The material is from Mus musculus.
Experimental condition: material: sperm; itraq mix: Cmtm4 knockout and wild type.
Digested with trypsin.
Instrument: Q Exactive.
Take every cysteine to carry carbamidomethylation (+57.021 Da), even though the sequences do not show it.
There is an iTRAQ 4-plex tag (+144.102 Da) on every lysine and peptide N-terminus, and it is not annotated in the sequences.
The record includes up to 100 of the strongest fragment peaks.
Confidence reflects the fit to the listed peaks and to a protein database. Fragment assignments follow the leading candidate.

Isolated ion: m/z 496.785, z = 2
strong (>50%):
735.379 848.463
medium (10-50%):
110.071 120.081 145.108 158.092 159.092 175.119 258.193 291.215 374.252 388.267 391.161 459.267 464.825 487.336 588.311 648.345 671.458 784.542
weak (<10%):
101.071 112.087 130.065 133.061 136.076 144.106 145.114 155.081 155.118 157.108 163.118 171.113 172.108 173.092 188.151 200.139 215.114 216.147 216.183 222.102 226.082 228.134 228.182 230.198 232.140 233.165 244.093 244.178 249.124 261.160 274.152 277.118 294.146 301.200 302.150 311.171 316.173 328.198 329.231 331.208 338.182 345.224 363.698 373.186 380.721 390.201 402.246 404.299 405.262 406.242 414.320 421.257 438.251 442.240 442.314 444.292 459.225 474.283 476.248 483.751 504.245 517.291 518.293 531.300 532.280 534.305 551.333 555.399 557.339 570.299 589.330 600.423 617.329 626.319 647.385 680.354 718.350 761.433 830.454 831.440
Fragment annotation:
175.119 y1 +R
232.140 y2 +G
345.224 y3 +I
459.267 y4 +N
588.311 y5 +E
735.379 y6 +F
258.193 b1 +L
405.262 b2 +F
534.305 b3 +E
648.345 b4 +N
761.433 b5 +I
157.108 y1-H2O
158.092 y1-NH3
215.114 y2-NH3
328.198 y3-NH3
442.240 y4-NH3
570.299 y5-H2O
718.350 y6-NH3
230.198 a1
391.161 FEN internal
504.245 FENI internal
112.087 immonium R-NH3
120.081 immonium F
145.108 tag ion
Peptide: LFENIGR, almost certain, 99%
Calculated mass: 991.5573 Da
Share of listed intensity explained: 41%
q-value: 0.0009
Neutral mass: 991.555 Da